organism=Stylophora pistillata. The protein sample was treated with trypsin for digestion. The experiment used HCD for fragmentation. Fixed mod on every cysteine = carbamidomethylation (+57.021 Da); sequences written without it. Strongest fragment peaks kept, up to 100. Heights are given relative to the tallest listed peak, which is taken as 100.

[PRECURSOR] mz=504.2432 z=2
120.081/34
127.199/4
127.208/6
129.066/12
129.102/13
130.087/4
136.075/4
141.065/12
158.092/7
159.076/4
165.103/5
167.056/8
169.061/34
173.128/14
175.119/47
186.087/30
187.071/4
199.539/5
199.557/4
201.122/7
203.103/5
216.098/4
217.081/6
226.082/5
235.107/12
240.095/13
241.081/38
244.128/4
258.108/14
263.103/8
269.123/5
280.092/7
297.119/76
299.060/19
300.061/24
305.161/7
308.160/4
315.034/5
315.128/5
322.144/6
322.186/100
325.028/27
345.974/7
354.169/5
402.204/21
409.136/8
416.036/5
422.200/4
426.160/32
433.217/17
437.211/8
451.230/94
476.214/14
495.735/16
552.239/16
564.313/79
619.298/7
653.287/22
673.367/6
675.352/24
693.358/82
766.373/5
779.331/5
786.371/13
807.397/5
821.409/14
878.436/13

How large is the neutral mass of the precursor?
1006.472 Da, from (m/z − 1.00728) × 2.

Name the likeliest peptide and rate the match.
EGQELEFR - secure

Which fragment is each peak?
322.186 -> y2; 451.230 -> y3; 693.358 -> y5; 564.313 -> y4; 297.119 -> b3-H2O; 175.119 -> y1; 120.081 -> imm F; 169.061 -> b2-H2O; 426.160 -> b4-H2O; 186.087 -> internal GQ; 402.204 -> y6-H2O²⁺; 433.217 -> y3-H2O; 821.409 -> y6; 258.108 -> internal QE; 878.436 -> y7; 240.095 -> internal QE-H2O; 158.092 -> y1-NH3; 305.161 -> y2-NH3; 315.128 -> b3; 187.071 -> b2; 159.076 -> a2

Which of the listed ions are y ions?
y1, y2, y3, y4, y5, y6 and y7.